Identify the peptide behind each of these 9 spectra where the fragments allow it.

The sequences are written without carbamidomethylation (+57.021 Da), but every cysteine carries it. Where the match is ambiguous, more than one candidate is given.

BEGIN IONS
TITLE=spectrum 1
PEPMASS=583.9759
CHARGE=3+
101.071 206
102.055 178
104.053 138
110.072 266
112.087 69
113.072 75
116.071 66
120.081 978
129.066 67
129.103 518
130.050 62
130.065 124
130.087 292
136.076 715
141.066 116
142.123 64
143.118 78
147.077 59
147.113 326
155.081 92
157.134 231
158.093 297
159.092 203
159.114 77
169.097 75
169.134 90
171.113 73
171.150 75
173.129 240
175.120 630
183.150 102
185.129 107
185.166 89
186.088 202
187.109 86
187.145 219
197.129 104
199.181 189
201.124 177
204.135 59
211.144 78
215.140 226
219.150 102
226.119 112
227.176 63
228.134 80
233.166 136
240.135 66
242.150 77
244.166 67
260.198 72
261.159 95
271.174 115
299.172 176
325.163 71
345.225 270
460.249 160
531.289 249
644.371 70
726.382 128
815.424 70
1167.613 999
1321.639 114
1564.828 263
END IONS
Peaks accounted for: [(175.120, "y1"), (345.225, "y3"), (460.249, "y4"), (531.289, "y5"), (644.371, "y6"), (726.382, "y13++"), (1564.828, "y14"), (186.088, "b2"), (299.172, "b3"), (1321.639, "y12-NH3"), (158.093, "a2"), (271.174, "a3"), (101.071, "imm Q"), (112.087, "imm R-NH3")]
Peptide candidates:
#1 NALLQLTDSQIADVAR plus a sodium ion in place of a proton (+21.982 Da), site not determined, toss-up, 40%

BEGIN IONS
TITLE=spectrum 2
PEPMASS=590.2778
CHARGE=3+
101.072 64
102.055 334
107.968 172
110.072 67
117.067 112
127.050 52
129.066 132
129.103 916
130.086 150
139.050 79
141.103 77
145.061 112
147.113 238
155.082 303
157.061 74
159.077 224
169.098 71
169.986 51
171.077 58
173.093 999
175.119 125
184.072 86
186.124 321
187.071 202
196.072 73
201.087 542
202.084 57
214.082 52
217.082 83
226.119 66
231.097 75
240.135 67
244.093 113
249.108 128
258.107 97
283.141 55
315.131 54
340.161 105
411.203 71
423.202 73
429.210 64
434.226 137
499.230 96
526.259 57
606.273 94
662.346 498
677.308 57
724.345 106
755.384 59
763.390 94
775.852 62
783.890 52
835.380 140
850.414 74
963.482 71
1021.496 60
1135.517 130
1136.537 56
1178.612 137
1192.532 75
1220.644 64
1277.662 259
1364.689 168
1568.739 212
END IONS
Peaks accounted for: [(249.108, "y2"), (434.226, "y4"), (606.273, "y6"), (677.308, "y7"), (423.202, "y9++"), (1568.739, "y19"), (201.087, "b2"), (258.107, "b3"), (315.131, "b4"), (1021.496, "b13"), (231.097, "y2-H2O"), (835.380, "b11-H2O"), (173.093, "a2"), (226.119, "int PGA"), (240.135, "int APA"), (244.093, "int EGG"), (102.055, "imm E")]
Peptide candidates:
#1 AEGGGGGGRPGAPAAGDGKTE, very likely, 90%

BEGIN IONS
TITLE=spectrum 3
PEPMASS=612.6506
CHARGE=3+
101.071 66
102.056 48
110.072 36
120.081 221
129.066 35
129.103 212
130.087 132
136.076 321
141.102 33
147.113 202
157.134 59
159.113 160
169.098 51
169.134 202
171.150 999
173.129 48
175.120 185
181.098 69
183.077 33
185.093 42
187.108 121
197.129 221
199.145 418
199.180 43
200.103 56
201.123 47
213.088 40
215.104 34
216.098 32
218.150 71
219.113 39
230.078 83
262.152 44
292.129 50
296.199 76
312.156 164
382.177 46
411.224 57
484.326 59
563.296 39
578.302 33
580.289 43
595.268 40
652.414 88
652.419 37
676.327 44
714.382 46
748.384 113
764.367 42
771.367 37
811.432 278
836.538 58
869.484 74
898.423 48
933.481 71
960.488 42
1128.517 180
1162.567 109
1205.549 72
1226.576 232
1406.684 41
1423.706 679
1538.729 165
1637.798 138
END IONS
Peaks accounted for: [(147.113, "y1"), (218.150, "y2"), (748.384, "y8"), (1128.517, "y11"), (1423.706, "y14"), (1538.729, "y15"), (1637.798, "y16"), (199.145, "b2"), (129.103, "y1-H2O"), (130.087, "y1-NH3"), (201.123, "y2-NH3"), (1406.684, "y14-NH3"), (171.150, "a2"), (169.134, "int PV-CO"), (185.093, "int PS"), (187.108, "int VD-CO"), (197.129, "int PV"), (213.088, "int DP"), (215.104, "int VD"), (296.199, "int PVV"), (312.156, "int VDP"), (411.224, "int VVDP"), (676.327, "int PVVTE[Cation:Na]Q"), (101.071, "imm Q")]
Peptide candidates:
#1 VVVDPVVTEQPSTSSAAK plus a sodium ion in place of a proton (+21.982 Da), site not determined, toss-up, 40%

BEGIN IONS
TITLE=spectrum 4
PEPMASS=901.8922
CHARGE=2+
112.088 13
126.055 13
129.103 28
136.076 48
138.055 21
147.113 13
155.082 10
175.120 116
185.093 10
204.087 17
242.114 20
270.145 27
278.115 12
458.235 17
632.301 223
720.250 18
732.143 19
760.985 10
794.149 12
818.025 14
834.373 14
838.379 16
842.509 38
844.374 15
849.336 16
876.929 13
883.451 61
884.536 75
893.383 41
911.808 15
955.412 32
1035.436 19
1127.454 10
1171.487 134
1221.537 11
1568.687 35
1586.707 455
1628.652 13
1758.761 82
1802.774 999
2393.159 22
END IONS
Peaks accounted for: -
Peptide candidates: no peptide assigned

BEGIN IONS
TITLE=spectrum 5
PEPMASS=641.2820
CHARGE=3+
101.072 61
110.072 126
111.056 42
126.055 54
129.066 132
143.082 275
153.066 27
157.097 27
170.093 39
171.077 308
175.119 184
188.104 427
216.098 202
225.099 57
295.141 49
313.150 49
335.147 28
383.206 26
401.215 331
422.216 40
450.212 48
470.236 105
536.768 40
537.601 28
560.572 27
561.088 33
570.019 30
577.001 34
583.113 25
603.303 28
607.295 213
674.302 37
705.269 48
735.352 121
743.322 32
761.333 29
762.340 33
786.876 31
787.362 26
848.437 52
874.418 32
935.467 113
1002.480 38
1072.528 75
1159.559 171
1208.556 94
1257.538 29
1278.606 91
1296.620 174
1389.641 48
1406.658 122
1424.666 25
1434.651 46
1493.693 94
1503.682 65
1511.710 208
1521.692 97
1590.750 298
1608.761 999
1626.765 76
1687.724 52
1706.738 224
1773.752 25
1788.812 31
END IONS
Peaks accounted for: [(175.119, "y1"), (401.215, "y3"), (705.269, "y5"), (1257.538, "y10"), (1706.738, "y14"), (216.098, "b2"), (313.150, "b3"), (383.206, "y3-H2O"), (470.236, "y4-H3PO4"), (607.295, "y5-H3PO4"), (735.352, "y6-H3PO4"), (848.437, "y7-H3PO4"), (935.467, "y8-H3PO4"), (1072.528, "y9-H3PO4"), (536.768, "y9-H3PO4++"), (1159.559, "y10-H3PO4"), (1296.620, "y11-H3PO4"), (1424.666, "y12-H3PO4"), (1511.710, "y13-H3PO4"), (1608.761, "y14-H3PO4"), (295.141, "b3-H2O"), (188.104, "a2"), (225.099, "int HS"), (450.212, "int PSQH"), (674.302, "int PSQHSH"), (101.072, "imm Q"), (110.072, "imm H")]
Peptide candidates:
#1 NTPSQHSHSIQHS[Phospho]PER, likely, 80%

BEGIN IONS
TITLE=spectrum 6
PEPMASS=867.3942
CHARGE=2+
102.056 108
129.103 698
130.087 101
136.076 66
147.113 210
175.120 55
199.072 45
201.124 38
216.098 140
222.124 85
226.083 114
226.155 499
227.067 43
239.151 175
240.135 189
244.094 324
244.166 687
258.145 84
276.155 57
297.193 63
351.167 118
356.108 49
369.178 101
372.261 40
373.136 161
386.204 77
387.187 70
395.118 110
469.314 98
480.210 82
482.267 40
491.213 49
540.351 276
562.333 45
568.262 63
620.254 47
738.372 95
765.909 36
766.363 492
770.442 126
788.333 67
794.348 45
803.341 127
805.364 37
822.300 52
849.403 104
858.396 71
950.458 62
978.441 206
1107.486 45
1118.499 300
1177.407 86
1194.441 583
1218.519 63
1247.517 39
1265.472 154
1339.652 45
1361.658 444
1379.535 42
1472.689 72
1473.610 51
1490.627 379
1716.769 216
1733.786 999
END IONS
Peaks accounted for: [(147.113, "y1"), (244.166, "y2"), (372.261, "y3"), (469.314, "y4"), (540.351, "y5"), (1361.658, "y12"), (244.094, "b2"), (373.136, "b3"), (1194.441, "b10"), (1265.472, "b11"), (1490.627, "b13"), (794.348, "b14++"), (129.103, "y1-H2O"), (130.087, "y1-NH3"), (226.155, "y2-H2O"), (1472.689, "y13-H2O"), (226.083, "b2-H2O"), (227.067, "b2-NH3"), (356.108, "b3-NH3"), (1177.407, "b10-NH3"), (1473.610, "b13-NH3"), (216.098, "a2"), (858.396, "parent-H2O++"), (1733.786, "parent"), (297.193, "int APK"), (102.056, "imm E")]
Peptide candidates:
#1 NEEPSEEEIDAPKPK, carrying a sodium ion in place of a proton (+21.982 Da) at an undetermined site, very likely, 90%

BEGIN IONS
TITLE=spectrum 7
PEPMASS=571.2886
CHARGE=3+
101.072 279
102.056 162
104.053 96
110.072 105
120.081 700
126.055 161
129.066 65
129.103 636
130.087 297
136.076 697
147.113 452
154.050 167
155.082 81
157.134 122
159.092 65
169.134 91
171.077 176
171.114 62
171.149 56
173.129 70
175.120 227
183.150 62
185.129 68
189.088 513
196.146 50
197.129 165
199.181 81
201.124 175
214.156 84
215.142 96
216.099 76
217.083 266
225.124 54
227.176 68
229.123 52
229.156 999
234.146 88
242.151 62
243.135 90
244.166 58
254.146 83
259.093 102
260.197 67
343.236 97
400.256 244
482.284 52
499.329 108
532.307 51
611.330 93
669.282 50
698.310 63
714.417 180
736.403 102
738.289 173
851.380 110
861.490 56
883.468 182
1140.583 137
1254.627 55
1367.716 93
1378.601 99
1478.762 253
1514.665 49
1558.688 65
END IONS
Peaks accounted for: [(147.113, "y1"), (343.236, "y3"), (400.256, "y4"), (499.329, "y5"), (714.417, "y7"), (861.490, "y8"), (1254.627, "y11"), (1367.716, "y12"), (217.083, "b2"), (738.289, "b6"), (851.380, "b7"), (129.103, "y1-H2O"), (130.087, "y1-NH3"), (229.156, "y2-NH3"), (1478.762, "y13-NH3"), (189.088, "a2"), (155.082, "int GP"), (169.134, "int PV-CO"), (197.129, "int PV"), (214.156, "int QL-CO"), (215.142, "int LE-CO"), (216.099, "int SQ"), (225.124, "int LE-H2O"), (242.151, "int QL"), (243.135, "int LE"), (101.072, "imm Q"), (102.056, "imm E"), (120.081, "imm F")]
Peptide candidates:
#1 SEQLEELFSQVGPVK with a sodium ion in place of a proton (+21.982 Da) (unlocalised), very likely, 90%

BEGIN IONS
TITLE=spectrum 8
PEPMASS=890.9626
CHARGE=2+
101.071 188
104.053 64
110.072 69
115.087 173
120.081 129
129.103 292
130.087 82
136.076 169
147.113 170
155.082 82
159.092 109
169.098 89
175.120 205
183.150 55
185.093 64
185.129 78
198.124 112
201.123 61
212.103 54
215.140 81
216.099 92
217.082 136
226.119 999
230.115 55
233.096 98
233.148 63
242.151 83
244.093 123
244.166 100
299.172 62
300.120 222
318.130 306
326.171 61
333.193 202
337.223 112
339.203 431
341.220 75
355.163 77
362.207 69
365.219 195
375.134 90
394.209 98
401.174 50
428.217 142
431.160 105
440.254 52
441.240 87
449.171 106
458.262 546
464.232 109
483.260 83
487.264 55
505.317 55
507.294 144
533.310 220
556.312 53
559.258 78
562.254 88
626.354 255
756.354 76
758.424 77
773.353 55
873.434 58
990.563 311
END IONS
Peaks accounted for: [(233.148, "y2"), (458.262, "y4"), (626.354, "y6"), (990.563, "y10"), (217.082, "b2"), (318.130, "b3"), (449.171, "b4"), (562.254, "b5"), (215.140, "y2-H2O"), (440.254, "y4-H2O"), (300.120, "b3-H2O"), (431.160, "b4-H2O"), (773.353, "b7-H2O"), (339.203, "int PQL"), (365.219, "int PGPL"), (394.209, "int PAPQ"), (507.294, "int PAPQL"), (533.310, "int PGPLPA"), (101.071, "imm Q"), (104.053, "imm M")]
Peptide candidates:
#1 TDTMIQTPGPLPAPQLT, near certain, 99%

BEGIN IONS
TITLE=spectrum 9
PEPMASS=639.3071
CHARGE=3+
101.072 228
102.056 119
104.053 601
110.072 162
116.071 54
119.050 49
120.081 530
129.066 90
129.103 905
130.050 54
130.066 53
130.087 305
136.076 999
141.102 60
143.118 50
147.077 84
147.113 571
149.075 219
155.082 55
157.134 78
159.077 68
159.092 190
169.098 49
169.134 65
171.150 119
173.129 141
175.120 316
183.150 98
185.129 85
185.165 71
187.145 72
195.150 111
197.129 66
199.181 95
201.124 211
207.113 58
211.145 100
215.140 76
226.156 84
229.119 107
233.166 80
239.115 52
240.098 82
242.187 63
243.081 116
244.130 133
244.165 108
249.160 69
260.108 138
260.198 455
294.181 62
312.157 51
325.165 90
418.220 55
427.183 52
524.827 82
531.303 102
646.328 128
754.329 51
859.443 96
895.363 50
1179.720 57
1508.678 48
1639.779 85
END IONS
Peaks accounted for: [(147.113, "y1"), (260.198, "y2"), (260.108, "b2"), (895.363, "b7"), (129.103, "y1-H2O"), (130.087, "y1-NH3"), (242.187, "y2-H2O"), (1639.779, "y13-NH3"), (243.081, "b2-NH3"), (101.072, "imm Q"), (102.056, "imm E"), (104.053, "imm M"), (136.076, "imm Y")]
Peptide candidates:
#1 MQQQLDEYQELLDIK plus a sodium ion in place of a proton (+21.982 Da), site not determined, toss-up, 40%

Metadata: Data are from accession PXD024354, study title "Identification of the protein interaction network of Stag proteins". Sample organism: Homo sapiens. Proteolysis was carried out with trypsin. Recorded on Q Exactive. Peaks come from MaxQuant's processed lists, in which most multiply charged fragments are given as 1+.